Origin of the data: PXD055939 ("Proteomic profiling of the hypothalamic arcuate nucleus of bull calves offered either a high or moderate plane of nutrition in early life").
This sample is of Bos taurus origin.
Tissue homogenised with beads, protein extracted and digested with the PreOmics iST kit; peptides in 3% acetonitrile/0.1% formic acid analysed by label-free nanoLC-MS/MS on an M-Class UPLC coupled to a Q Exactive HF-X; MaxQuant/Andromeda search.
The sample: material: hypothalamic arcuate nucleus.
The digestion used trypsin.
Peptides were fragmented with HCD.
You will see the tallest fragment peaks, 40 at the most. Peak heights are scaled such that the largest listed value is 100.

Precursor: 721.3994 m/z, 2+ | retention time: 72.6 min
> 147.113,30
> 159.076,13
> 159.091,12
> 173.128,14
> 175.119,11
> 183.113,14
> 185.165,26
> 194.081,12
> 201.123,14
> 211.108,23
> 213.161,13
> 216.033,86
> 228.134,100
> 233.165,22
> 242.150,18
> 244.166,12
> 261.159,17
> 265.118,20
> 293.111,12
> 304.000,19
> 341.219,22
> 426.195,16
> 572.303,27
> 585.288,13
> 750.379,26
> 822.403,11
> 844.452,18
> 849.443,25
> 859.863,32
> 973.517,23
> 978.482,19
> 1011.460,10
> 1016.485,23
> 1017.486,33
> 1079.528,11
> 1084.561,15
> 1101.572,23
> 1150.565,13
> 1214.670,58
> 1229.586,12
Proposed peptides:
#1 VQLQEDDIQLLK, probability 90%
Chemical formula: C63H108N16O22 | Mass error: +1.3 ppm | Intensity explained: 32% | Bonds covered: 4 of 11 | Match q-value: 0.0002 | From protein: EMAP like 1 (EML1, A0AAA9U1F9) | Protein positions: 45-56 | Species: Bos taurus | Neutral mass: 1440.784 Da
Fragment annotation:
> 147.113,30 y1
> 159.076,13 ?
> 159.091,12 ?
> 173.128,14 ?
> 175.119,11 ?
> 183.113,14 ?
> 185.165,26 ?
> 194.081,12 ?
> 201.123,14 ?
> 211.108,23 b2-NH3
> 213.161,13 ?
> 216.033,86 ?
> 228.134,100 b2
> 233.165,22 ?
> 242.150,18 ?
> 244.166,12 ?
> 261.159,17 ?
> 265.118,20 ?
> 293.111,12 ?
> 304.000,19 ?
> 341.219,22 b3
> 426.195,16 ?
> 572.303,27 ?
> 585.288,13 ?
> 750.379,26 ?
> 822.403,11 ?
> 844.452,18 ?
> 849.443,25 ?
> 859.863,32 ?
> 973.517,23 y8
> 978.482,19 ?
> 1011.460,10 ?
> 1016.485,23 ?
> 1017.486,33 ?
> 1079.528,11 ?
> 1084.561,15 y9-NH3
> 1101.572,23 y9
> 1150.565,13 ?
> 1214.670,58 y10
> 1229.586,12 ?